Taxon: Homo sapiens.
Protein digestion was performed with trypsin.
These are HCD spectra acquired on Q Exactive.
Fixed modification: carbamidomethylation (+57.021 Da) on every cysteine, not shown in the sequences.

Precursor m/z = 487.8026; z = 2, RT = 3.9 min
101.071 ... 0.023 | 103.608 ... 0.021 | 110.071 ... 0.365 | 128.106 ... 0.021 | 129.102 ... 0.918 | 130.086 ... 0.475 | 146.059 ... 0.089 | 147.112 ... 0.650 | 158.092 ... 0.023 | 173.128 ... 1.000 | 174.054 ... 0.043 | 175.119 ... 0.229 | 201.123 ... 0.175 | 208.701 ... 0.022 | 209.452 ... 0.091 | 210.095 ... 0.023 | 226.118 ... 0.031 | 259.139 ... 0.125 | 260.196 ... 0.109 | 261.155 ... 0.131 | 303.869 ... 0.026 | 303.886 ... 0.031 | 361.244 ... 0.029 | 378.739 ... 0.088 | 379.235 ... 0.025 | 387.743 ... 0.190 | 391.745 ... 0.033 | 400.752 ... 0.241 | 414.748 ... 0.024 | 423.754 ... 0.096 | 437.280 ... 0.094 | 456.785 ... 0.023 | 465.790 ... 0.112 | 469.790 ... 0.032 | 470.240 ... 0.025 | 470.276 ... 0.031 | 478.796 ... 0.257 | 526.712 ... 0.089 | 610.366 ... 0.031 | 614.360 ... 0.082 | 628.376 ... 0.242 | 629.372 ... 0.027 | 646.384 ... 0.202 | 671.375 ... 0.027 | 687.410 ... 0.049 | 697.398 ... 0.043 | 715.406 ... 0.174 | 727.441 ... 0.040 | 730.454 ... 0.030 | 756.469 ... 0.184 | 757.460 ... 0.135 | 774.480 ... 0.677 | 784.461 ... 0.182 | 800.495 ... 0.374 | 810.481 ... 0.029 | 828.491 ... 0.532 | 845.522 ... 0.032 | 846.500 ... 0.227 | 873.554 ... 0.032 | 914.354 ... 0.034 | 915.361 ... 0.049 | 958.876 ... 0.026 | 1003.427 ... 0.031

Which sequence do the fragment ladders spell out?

The precursor at m/z 487.8026, charge 2+, has a neutral mass of 973.591 Da.

The y ions, taken from the C-terminus, build up from water plus a proton (19.018):
y1 147.112: +128.094 = K
y2 260.196: +113.084 = L/I
y3 361.244: +101.048 = T
y5 646.384: +285.140 = a gap consistent with E + R, or V + W
y6 774.480: +128.096 = K
y7 873.554: +99.074 = V
Subtract the last y ion from the whole peptide (MH+): 101.04 = T

Reading the b ions from the N-terminus, with a proton (1.007) as the start:
b2 201.123: +200.116 = a gap consistent with L/I + S, or T + V
b ion 614.360: +413.237 = an open gap
b ion 715.406: +101.046 = T
b ion 828.491: +113.085 = L/I
Last b ion to whole peptide (MH+, less water): 128.10 = K

Sequence with mass gaps: TVK(285.140 Da)TLK. Any L could be I.

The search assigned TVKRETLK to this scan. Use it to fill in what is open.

RE accounts for the 285.140 gap (calc. 285.144).
Its calculated mass is 973.592 Da, and the precursor gives 973.591.

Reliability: very high
Peak annotations:
* 173.128 = a2+
* 129.102 = y1-H2O+
* 774.480 = y6+
* 147.112 = y1+
* 828.491 = b7+
* 130.086 = y1-NH3+
* 800.495 = a7+
* 478.796 = precursor-H2O++
* 628.376 = y5-H2O+
* 646.384 = y5+
* 387.743 = y6++
* 756.469 = y6-H2O+
* 201.123 = b2+
* 715.406 = b6+
* 757.460 = y6-NH3+
* 260.196 = y2+
* 437.280 = y7++
* 378.739 = y6-H2O++
* 614.360 = b5+
* 687.410 = a6+
* 697.398 = b6-H2O+
* 873.554 = y7+
* 810.481 = b7-H2O+
* 361.244 = y3+
* 379.235 = y6-NH3++
* 414.748 = b7++